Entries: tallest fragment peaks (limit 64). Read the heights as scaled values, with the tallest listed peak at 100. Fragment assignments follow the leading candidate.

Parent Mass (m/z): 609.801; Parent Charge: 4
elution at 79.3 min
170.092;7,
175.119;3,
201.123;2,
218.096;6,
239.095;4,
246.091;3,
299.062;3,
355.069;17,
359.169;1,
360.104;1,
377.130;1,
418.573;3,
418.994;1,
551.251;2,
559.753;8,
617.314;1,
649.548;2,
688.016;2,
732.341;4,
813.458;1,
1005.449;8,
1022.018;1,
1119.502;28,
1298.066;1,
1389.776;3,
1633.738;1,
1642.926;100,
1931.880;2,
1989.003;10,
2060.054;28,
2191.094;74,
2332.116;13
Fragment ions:
1642.926: y14
2191.094: y19
2060.054: y18
1989.003: y17
218.096: a2
246.091: b2
1389.776: y12
175.119: y1
201.123: int TV
1022.018: y18-NH3++
813.458: y14-NH3++
360.104: b3-NH3
377.130: b3
Candidate: NMMAAC[Carbamidomethyl]DPRHGRYLTVAAVFR
Confidence: 0.90
Mods: carbamidomethylation on C6
Formula: C104H166N34O28S3
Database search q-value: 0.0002
Precursor neutral mass: 2435.175 Da
Order not fixed by the main ion series: N1-M2, A5-D7, P8-R9, H10-F20

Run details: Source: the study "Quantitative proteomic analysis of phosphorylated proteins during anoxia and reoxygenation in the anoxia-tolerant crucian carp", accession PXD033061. Species sampled: Carassius carassius. Experimental condition: material: brain; extract: phosphopeptides (TiO2 enrichment). Proteolysis: trypsin. Which instrument? Q Exactive.